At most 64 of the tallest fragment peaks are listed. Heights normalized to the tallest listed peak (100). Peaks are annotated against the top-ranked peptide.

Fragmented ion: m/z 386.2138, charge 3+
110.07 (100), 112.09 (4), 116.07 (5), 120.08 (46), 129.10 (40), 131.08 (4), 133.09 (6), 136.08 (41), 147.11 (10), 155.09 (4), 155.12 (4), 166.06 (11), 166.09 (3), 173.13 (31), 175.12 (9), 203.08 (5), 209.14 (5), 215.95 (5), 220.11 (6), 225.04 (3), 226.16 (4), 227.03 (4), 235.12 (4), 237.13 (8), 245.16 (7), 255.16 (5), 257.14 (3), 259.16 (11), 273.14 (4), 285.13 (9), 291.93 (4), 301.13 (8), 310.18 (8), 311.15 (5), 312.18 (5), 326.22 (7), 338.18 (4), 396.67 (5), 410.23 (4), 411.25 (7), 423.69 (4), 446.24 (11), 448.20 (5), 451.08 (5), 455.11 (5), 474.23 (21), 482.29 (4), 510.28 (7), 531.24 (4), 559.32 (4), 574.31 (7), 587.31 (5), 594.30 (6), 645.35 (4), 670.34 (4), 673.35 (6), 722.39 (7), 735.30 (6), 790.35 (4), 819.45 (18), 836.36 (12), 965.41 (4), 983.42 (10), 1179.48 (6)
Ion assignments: 110.07 imm H, 120.08 imm F, 129.10 y_1-H2O, 136.08 imm Y, 147.11 y_1, 173.13 a_2, 209.14 int VH-CO, 226.16 int PK, 235.12 int HP, 237.13 int VH, 257.14 int FH-CO, 273.14 int HY-CO, 285.13 int FH, 301.13 int HY, 310.18 y_2, 338.18 b_3, 410.23 y_6++, 448.20 int FHY, 510.28 int HPKF, 594.30 y_4, 673.35 int PKFHY, 722.39 y_5, 819.45 y_6
Peptide call: TVHPKFHYK, probability 99%
Elemental formula: C56H81N15O12; Calculated mass: 1155.6189 Da; Error: +0.6 ppm; Matched intensity: 60%; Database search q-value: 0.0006; Protein match: WD repeat-containing protein 70 (WDR70, Q9NW82); Protein positions: 364-372; Taxon: Homo sapiens; Neutral mass: 1155.620 Da; Order taken from the database: T1-H3, F6-H7

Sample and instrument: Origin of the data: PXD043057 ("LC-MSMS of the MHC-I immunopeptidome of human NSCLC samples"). Species of origin: Homo sapiens. Sample conditions: material: lung tumor tissue; clinical group: non-small cell lung carcinoma; extract: MHC class I immunoprecipitation (W6/32), eluted peptides. The analysis was done without digesting the sample with a protease. The mass spectrometer was orbitrap.